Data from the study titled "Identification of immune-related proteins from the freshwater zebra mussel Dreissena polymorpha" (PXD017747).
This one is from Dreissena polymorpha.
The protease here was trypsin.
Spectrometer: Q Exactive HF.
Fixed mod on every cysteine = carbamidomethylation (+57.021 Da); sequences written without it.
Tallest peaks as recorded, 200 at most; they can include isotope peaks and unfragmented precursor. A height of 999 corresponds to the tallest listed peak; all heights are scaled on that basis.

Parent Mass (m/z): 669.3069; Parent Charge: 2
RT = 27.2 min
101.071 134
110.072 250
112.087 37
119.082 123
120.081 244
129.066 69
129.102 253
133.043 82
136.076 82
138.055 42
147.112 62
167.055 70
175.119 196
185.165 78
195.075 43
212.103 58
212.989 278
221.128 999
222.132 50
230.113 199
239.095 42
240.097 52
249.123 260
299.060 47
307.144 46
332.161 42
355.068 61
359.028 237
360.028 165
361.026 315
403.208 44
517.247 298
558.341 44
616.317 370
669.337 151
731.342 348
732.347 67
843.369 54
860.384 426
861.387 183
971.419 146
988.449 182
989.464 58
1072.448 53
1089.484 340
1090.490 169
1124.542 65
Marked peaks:
  101.07 imm(Q)
  112.09 imm(R-NH3)
  120.08 imm(F)
  175.12 y1
  212.10 internal TQ-H2O
  221.13 a2
  222.13 a2 iso1
  230.11 internal TQ
  249.12 b2
  332.16 b3-H2O
  403.21 y3
  517.25 y4
  616.32 y5
  731.34 y6
  732.35 y6 iso1
  860.38 y7
  861.39 y7 iso1
  971.42 y8-NH3
  988.45 y8
  1089.48 y9
  1090.49 y9 iso1
Top hit: TFTQEDVNNNR
Est. probability: 0.99
Molecular formula: C54H84N18O22 | Theoretical neutral mass: 1336.6008 Da | Mass error: -1.1 ppm | Explained intensity: 63% | Backbone bonds with an ion: 8 of 10 | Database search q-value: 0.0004 | Taxon: Dreissena polymorpha | Order not shown by the fragments: T1-F2